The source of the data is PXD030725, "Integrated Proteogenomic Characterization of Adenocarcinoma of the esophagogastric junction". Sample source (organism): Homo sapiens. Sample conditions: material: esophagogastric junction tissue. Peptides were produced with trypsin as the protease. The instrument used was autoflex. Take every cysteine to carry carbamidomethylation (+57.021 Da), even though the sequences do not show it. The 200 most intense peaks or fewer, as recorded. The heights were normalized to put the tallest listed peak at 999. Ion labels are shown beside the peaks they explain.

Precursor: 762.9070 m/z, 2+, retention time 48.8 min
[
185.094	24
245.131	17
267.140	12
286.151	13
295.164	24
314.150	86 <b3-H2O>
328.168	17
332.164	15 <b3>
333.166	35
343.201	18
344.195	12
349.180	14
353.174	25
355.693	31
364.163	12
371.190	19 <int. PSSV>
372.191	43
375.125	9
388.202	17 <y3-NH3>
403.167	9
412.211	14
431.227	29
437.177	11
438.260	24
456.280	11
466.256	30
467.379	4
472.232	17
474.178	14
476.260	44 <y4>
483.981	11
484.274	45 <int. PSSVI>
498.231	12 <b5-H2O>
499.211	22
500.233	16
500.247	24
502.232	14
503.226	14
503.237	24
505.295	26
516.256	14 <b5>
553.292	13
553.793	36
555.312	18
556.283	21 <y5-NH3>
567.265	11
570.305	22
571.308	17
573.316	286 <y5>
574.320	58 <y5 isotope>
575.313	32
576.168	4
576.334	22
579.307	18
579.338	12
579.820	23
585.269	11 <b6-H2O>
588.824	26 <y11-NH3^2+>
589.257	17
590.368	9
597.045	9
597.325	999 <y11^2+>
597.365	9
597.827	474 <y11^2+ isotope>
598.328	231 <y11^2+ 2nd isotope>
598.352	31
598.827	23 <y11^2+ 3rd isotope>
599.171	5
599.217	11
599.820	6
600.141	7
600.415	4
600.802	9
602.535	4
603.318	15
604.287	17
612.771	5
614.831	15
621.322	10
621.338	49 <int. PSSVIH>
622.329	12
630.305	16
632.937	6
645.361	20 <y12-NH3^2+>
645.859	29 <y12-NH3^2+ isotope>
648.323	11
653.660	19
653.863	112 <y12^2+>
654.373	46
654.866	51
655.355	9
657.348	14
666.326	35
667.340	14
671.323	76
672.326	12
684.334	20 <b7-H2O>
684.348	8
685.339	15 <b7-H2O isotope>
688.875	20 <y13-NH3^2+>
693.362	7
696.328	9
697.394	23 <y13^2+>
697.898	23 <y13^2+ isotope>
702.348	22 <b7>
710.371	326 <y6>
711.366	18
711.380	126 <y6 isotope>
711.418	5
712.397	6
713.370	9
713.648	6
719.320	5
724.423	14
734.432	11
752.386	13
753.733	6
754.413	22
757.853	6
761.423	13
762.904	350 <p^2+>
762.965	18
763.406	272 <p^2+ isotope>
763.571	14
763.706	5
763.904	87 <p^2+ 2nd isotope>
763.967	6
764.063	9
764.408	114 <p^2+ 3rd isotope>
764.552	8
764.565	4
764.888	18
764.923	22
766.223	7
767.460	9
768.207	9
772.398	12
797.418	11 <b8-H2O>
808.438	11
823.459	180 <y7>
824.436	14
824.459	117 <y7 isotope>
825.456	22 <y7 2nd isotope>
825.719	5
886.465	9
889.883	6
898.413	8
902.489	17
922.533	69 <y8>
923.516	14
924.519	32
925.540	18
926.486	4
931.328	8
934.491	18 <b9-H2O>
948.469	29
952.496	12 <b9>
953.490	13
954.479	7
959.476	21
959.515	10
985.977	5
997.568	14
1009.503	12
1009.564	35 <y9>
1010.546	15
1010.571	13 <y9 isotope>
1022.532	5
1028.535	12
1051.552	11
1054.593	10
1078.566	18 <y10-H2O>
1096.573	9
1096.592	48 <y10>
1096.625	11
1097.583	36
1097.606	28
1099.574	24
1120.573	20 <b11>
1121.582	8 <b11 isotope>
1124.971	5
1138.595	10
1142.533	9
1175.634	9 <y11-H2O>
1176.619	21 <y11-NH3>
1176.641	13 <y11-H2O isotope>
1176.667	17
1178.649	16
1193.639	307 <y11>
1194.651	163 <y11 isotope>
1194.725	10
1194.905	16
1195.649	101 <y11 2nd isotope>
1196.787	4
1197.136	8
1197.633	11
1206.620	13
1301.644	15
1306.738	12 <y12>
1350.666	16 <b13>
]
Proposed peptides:
1. MSIPSSVIHPAMVR, probability 99%
PTMs: none
Chemical formula: C66H113N19O18S2
Theoretical neutral mass: 1523.7952 Da
Mass error: +2.8 ppm
Backbone bonds with an ion: 12 of 13
Protein: Translation initiation factor eIF2B subunit delta (EIF2B4, Q9UI10)
Position in protein: 196-209
Taxon: Homo sapiens
Neutral mass: 1523.799 Da
Cleavage: one end was not made by the enzyme
Order taken from the database: M12-V13